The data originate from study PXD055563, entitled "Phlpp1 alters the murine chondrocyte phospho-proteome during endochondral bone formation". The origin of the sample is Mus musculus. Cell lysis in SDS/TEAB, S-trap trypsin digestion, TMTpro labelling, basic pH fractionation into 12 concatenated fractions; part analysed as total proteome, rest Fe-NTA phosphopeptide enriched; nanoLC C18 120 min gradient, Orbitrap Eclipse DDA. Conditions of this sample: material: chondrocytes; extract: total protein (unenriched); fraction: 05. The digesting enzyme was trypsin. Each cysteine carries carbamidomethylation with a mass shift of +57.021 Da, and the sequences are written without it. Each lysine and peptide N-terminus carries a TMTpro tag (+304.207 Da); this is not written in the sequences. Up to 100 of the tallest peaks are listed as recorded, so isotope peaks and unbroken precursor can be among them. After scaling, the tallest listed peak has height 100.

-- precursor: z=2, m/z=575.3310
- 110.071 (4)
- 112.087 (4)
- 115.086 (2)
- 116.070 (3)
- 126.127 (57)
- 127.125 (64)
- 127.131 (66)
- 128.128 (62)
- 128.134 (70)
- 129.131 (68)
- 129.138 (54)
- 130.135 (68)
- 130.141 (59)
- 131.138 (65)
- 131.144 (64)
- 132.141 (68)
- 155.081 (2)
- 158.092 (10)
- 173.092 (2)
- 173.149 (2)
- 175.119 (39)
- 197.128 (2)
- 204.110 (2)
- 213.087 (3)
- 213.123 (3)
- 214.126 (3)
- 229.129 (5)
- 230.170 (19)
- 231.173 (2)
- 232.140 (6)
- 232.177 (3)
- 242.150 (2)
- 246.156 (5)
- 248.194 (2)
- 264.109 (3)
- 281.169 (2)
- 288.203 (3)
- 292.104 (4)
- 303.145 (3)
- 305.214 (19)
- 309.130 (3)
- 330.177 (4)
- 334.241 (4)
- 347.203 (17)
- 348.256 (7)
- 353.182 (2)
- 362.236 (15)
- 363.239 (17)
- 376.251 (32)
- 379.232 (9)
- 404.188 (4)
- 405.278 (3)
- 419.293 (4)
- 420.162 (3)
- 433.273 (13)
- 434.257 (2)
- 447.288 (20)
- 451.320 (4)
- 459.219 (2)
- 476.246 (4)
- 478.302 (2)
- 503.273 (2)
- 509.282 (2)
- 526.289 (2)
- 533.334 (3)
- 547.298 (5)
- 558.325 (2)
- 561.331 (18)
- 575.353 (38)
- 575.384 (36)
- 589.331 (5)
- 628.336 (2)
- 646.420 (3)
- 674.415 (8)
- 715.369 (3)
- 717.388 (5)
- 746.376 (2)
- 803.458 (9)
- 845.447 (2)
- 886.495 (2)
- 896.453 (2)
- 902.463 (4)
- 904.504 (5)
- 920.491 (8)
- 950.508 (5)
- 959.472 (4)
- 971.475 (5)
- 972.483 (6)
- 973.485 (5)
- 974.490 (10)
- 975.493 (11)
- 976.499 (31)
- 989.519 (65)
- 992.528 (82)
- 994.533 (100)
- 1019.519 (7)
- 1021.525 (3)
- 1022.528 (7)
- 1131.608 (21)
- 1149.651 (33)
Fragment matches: R-NH3 immonium at 112.087 | reporter ion at 126.127 | reporter ion at 127.125 | reporter ion at 127.131 | reporter ion at 128.128 | reporter ion at 128.134 | reporter ion at 129.131 | reporter ion at 129.138 | reporter ion at 130.135 | reporter ion at 130.141 | reporter ion at 131.138 | reporter ion at 131.144 | reporter ion at 132.141 | y1-NH3 at 158.092 | y1 at 175.119 | y2-NH3 at 229.129 | y2 at 246.156 | tag ion at 305.214 | y3-NH3 at 330.177 | y3 at 347.203 | a1 at 405.278 | b1 at 433.273 | y4-NH3 at 459.219 | y4 at 476.246 | a2 at 533.334 | b2 at 561.331 | y5 at 589.331 | a3 at 646.420 | b3 at 674.415 | y6 at 717.388 | b4 at 803.458 | b5-H2O at 886.495 | b5 at 904.504 | precursor at 1149.651
Likeliest peptide: QQLETAR (0.99)
Chemical formula: C42[13C]7H85N13[15N]2O16; Matched intensity: 59%; Species: Mus musculus; Measured neutral mass: 1148.647 Da